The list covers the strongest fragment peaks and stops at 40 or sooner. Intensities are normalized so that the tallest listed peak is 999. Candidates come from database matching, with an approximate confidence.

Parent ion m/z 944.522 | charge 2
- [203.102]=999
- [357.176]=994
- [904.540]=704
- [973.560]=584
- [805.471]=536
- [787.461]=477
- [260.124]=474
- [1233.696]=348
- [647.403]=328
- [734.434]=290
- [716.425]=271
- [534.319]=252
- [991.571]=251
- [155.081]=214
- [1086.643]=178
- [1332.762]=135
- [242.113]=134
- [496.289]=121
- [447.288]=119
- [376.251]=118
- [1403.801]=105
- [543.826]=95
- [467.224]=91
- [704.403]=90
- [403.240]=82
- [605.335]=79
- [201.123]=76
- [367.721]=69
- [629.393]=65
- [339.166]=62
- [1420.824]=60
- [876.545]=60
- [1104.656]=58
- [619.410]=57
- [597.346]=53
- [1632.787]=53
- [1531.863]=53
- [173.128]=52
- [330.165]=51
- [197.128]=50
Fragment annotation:
155.08: internal-PG
173.13: internal-SI-CO
201.12: internal-SI
203.10: y2
242.11: y3-H2O
260.12: y3
330.17: internal-SLE
339.17: y4-H2O
357.18: y4
376.25: b1
447.29: b2
467.22: y5-H2O
534.32: b3
619.41: a4
629.39: b4-H2O
647.40: b4
716.43: b5-H2O
734.43: b5
787.46: b6-H2O
805.47: b6
876.55: a7
904.54: b7
973.56: b8-H2O
991.57: b8
1086.64: b9-H2O
1104.66: b9
1233.70: b10
1332.76: b11
1403.80: b12
1531.86: b13
Sequence: [TMTpro]-AASISAVSLEVAQPGPS
Confidence in the match: 0.99
Modifications: a TMTpro tag on the N-terminus; Chemical formula: C76[13C]7H139N19[15N]2O28; Theoretical neutral mass: 1887.0274 Da; Intensity explained: 92%; Backbone bonds with an ion: 15 of 16; Neutral mass: 1887.029 Da; Termini: one end was not made by the enzyme; Residues the ladder does not order: P16-S17

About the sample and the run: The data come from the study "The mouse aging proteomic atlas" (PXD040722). Sample from Mus musculus. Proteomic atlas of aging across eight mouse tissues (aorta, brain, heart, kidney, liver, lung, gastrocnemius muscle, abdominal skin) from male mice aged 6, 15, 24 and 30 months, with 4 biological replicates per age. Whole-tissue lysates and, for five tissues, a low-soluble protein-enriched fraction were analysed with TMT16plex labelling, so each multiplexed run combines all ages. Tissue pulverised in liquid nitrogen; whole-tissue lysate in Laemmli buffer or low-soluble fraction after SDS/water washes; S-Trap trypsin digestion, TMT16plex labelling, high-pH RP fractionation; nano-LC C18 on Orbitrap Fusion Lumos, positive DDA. Sample details: strain: C57BL/6J; genotype: wild type; mixed in run: ages 6, 15, 24 and 30 months. The digest was prepared with trypsin. Instrument used: Orbitrap Fusion Lumos.